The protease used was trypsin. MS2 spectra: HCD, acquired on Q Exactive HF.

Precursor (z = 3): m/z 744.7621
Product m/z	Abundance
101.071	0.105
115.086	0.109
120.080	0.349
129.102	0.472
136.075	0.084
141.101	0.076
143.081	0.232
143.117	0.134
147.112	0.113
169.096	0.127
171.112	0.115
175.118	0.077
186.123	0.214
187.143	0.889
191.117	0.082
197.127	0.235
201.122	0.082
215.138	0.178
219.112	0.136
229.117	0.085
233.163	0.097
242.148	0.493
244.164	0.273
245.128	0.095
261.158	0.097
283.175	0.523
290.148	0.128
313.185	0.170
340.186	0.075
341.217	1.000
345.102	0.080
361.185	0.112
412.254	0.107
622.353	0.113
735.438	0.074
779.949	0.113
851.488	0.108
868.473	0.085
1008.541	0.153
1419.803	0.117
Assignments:
  341.217 y3+
  283.175 int. PGK
  242.148 b3+
  129.102 y1-H2O+
  120.080 immonium F
  244.164 y2+
  143.081 b2+
  186.123 int. GK
  313.185 b4+
  219.112 int. AF
  290.148 int. AFA
  169.096 int. AP
  1419.803 y13+
  171.112 y3++
  147.112 y1+
  622.353 int. PGKPLE
  115.086 a2+
  851.488 y16++
  412.254 y4+
  229.117 int. VE
  868.473 y8+
  191.117 int. AF-CO
  201.122 int. VE-CO
  141.101 int. AP-CO
  340.186 int. PLE
Top hit: AAVAFAPGKPLEIVEIDVAPPK [highly likely, 90%]
Mods: none
Theoretical neutral mass: 2231.2566 Da
Precursor error: +3.5 ppm
Share of listed intensity explained: 68%
Cleavages seen: 10 of 21
Neutral mass: 2231.264 Da
Residues whose order the peaks leave open: F5-A6, P7-K9, P10-V14, E15-V18